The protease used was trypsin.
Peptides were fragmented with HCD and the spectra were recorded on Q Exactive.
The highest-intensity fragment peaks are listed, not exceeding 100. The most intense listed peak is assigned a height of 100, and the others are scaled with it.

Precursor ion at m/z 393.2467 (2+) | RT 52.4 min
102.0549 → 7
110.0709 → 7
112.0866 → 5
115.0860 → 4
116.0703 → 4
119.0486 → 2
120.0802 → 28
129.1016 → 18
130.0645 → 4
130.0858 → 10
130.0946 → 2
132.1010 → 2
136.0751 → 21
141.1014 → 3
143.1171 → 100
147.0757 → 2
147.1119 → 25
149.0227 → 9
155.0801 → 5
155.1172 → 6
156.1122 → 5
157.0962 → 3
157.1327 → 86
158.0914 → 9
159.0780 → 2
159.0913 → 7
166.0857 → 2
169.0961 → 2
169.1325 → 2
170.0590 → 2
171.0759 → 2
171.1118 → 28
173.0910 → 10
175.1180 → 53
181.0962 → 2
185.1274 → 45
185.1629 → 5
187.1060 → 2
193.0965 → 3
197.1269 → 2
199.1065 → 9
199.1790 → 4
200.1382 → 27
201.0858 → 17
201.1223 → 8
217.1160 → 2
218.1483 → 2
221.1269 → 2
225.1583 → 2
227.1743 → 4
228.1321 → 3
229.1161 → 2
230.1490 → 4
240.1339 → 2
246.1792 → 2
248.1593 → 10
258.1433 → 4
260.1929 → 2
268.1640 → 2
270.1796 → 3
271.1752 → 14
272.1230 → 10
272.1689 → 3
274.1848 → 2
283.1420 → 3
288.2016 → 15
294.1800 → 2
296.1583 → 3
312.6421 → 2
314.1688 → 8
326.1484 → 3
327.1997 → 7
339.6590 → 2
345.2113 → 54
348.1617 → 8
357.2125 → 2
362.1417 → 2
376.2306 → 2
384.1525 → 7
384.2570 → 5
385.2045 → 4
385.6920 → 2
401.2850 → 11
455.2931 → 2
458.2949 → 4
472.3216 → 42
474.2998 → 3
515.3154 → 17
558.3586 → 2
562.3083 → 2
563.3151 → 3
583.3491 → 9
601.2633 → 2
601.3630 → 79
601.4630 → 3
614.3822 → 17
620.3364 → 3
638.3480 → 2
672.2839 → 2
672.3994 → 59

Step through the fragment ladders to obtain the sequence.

The precursor, m/z 393.2467 with charge state 2+, has neutral mass 784.479 Da.

y ladder, read from the C-terminal end, beginning with water plus a proton (19.018):
y1 175.1180: +156.1002 = R
y2 288.2016: +113.0836 = L/I
y3 401.2850: +113.0834 = L/I
y4 472.3216: +71.0366 = A
y5 601.3630: +129.0414 = E
y6 672.3994: +71.0364 = A
Difference between MH+ and the last y ion: 113.09 = L/I

We read the b series from the N-terminus, starting from a proton (1.007):
b2 185.1274: +184.1201 = perhaps A + L/I (order unknown)
b3 314.1688: +129.0414 = E
b4 385.2045: +71.0357 = A
MH+ less water exceeds the last b ion by 382.27, corresponding to a gap of unknown composition

LAEALLR is the matched peptide, and its calculated mass is 784.481 Da. The masses do not tell L from I, so that choice is not read from the ladders.

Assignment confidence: 0.99
Fragment assignments:
* 175.1180 = y1
* 288.2016 = y2
* 401.2850 = y3
* 472.3216 = y4
* 601.3630 = y5
* 672.3994 = y6
* 185.1274 = b2
* 314.1688 = b3
* 385.2045 = b4
* 158.0914 = y1-NH3
* 271.1752 = y2-NH3
* 384.2570 = y3-NH3
* 455.2931 = y4-NH3
* 583.3491 = y5-H2O
* 296.1583 = b3-H2O
* 157.1327 = a2
* 357.2125 = a4
* 173.0910 = int. AE-CO
* 199.1790 = int. LL-CO
* 201.0858 = int. AE
* 227.1743 = int. LL
* 272.1230 = int. AEA
* 102.0549 = imm E
* 112.0866 = imm R-NH3